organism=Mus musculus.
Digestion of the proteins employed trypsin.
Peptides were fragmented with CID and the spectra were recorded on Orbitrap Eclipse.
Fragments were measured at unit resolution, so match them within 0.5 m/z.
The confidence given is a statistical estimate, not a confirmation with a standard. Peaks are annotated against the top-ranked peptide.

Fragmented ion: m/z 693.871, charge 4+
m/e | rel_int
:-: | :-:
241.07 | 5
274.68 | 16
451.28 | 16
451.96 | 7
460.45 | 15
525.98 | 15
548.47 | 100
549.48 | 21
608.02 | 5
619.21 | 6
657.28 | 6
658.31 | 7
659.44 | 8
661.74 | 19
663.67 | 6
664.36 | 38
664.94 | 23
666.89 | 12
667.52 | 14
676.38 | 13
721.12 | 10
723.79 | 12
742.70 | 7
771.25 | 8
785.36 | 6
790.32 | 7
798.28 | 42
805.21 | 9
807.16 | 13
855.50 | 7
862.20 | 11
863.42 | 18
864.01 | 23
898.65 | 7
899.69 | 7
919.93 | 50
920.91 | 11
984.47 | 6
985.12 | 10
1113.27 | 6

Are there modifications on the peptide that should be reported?
Yes. Present: a TMTpro tag on the N-terminus and a TMTpro tag on K18.

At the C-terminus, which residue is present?
The residue is lysine (K).

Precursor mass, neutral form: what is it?
Result 2771.455 Da; calc: (m/z − 1.00728) × 4.

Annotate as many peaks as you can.
y1 (451.28), y2 (548.47), y2^2 (274.68), y3 (676.38), y9^2 (666.89), y10^2 (723.79), y11^2 (805.21), y12^2 (862.20), b4 (790.32), b5^2 (460.45), b6^2 (525.98), b8^2 (664.36), b9^2 (721.12), b10^2 (771.25), b11^2 (807.16), b12^2 (863.42), b13^2 (919.93), b14^2 (984.47), b16^2 (1113.27), y3-NH3 (659.44), b11-H2O^2 (798.28), y2 M+1 (549.48)

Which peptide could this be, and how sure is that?
[TMTpro]-DLQEEMNYITAIIEEQPK[TMTpro]
Reliability: very strong